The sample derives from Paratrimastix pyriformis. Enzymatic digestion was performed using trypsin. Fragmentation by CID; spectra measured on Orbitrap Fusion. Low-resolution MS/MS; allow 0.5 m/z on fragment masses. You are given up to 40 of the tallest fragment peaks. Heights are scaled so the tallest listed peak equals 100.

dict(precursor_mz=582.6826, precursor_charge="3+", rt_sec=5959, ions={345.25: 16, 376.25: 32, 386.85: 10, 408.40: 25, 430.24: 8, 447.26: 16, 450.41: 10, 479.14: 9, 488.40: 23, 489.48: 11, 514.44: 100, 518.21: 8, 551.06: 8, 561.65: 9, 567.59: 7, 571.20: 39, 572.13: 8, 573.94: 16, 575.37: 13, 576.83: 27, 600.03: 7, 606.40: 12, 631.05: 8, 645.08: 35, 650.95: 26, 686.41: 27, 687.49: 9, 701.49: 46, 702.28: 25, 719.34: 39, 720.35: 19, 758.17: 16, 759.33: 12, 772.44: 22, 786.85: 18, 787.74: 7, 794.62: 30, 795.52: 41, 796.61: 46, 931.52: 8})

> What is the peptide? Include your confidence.
(+229.16)-DIK(+229.16)PDNFLIGR
Probability: 99%

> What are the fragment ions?
y3+ or b1+ at 345.25, b3++ at 408.40, a2+ or y9+++ at 430.24, b5++ at 514.44, b6++ at 571.20, prec-H2O+++ at 576.83, y9++ or b7++ at 645.08, y10++ or b8++ at 701.49, y6+ at 719.34, y6+ iso1 at 720.35, b9++ at 758.17, b10++ at 786.85, y8+ at 931.52

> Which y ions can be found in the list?
y6 and y8.

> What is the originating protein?
Casein kinase I (PAPYR_3290, A0ABQ8UN89), residues 188 to 198 (shared; other genes: 1).